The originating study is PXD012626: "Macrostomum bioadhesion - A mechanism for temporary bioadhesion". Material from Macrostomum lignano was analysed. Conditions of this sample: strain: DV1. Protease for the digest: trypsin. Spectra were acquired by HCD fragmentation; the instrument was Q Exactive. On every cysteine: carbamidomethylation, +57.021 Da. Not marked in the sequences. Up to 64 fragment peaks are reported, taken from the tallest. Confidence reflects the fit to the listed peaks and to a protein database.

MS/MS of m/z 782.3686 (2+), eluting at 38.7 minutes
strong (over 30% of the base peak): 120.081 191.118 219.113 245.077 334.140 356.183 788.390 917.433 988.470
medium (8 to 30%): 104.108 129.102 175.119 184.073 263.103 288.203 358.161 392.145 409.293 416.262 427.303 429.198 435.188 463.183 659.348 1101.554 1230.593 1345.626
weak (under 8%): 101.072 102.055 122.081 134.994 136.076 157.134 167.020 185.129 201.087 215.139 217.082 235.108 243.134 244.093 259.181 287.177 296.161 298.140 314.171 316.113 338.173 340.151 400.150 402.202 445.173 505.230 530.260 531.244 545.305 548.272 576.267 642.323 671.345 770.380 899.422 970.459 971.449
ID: AFDELAEENEQLR (prob. 99%)
Modified residues: none | Molecular formula: C66H102N18O26 | Theoretical neutral mass: 1562.7213 Da | Mass error: +0.9 ppm | Matched intensity: 79% | From protein: Endoplasmic reticulum transmembrane protein (BOX15_Mlig023493g1, A0A267E7D0)
What each peak is: 101.072 [imm(Q)], 102.055 [imm(E)], 120.081 [imm(F)], 157.134 [internal LA-28], 175.119 [y1], 185.129 [internal LA], 191.118 [a2], 201.087 [internal AE], 215.139 [internal EL-28], 217.082 [internal DE-28], 219.113 [b2], 235.108 [internal FD-28], 243.134 [internal EL], 244.093 [internal EN], 245.077 [internal DE], 263.103 [internal FD], 288.203 [y2], 296.161 [internal ELA-18], 314.171 [internal ELA], 334.140 [b3], 340.151 [internal DEL-18], 358.161 [internal DEL], 392.145 [internal FDE], 416.262 [y3], 429.198 [internal DELA], 435.188 [a4], 445.173 [b4-18], 463.183 [b4], 505.230 [internal FDEL], 545.305 [y4], 548.272 [a5], 576.267 [b5], 642.323 [y5-17], 659.348 [y5], 770.380 [y6-18], 788.390 [y6], 899.422 [y7-18], 917.433 [y7], 970.459 [y8-18], 971.449 [y8-17], 988.470 [y8], 1101.554 [y9], 1230.593 [y10], 1345.626 [y11]